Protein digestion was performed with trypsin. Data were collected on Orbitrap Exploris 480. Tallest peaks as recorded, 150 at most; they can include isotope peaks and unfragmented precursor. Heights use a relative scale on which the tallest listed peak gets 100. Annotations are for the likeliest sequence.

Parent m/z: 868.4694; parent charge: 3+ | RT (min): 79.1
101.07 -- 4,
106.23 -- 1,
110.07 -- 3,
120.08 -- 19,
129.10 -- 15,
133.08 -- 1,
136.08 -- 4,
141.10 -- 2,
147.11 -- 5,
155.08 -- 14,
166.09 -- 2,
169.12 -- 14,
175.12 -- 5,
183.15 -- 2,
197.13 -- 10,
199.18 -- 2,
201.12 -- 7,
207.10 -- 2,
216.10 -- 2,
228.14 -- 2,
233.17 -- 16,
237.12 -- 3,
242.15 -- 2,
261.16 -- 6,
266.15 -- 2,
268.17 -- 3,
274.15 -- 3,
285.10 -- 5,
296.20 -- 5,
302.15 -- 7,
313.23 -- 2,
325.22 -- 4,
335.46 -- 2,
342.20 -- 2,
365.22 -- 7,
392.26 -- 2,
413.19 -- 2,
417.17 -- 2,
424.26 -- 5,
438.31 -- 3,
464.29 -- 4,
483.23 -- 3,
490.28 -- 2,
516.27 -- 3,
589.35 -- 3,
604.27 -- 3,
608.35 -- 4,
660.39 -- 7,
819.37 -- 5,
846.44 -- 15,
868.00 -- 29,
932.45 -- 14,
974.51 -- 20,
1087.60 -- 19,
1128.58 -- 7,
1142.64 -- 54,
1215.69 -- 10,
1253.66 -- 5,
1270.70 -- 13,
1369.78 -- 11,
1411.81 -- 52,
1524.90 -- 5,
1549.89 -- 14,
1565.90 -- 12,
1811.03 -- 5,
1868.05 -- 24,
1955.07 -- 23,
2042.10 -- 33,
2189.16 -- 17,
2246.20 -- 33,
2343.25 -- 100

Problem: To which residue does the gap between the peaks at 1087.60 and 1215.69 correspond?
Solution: Difference 128.09, in line with lysine (K) (residue mass 128.09).

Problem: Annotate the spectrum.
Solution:
| m/z | ion |
|---|---|
| 175.12 | y1+ +R |
| 490.28 | y4+ +MAL |
| 589.35 | y5+ +V |
| 660.39 | y6+ +A |
| 846.44 | y8+ +AD |
| 974.51 | y9+ +Q |
| 1087.60 | y10+ +I |
| 1215.69 | y11+ +K |
| 608.35 | y11++ |
| 1411.81 | y13+ +PV |
| 1524.90 | y14+ +L |
| 1811.03 | y17+ +ASQ |
| 1868.05 | y18+ +G |
| 1955.07 | y19+ +S |
| 2042.10 | y20+ +S |
| 2189.16 | y21+ +F |
| 2246.20 | y22+ +G |
| 2343.25 | y23+ +P |
| 261.16 | b2+ +FL |
| 233.17 | a2+ |
| 155.08 | int(PG) |
| 197.13 | int(PV) |
| 216.10 | int(SQ) |
| 242.15 | int(QL) |
| 268.17 | int(LPG) |
| 302.15 | int(PGF) |
| 325.22 | int(PVK) |
| 438.31 | int(LPVK) |
| 101.07 | imm(Q) |
| 120.08 | imm(F) |

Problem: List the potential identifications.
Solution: FLPGFSSGASQLPVKIQADAVMALR [0.99]

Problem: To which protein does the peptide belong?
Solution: Vitellogenin (EOD39_12989, A0A662YPP2, Acipenser ruthenus), residues 495 to 519.

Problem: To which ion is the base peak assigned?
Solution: The signal at m/z 2343.25 corresponds to y23+, namely the last 23 residues (PGFSSGASQLPVKIQADAVMALR), charge 1+.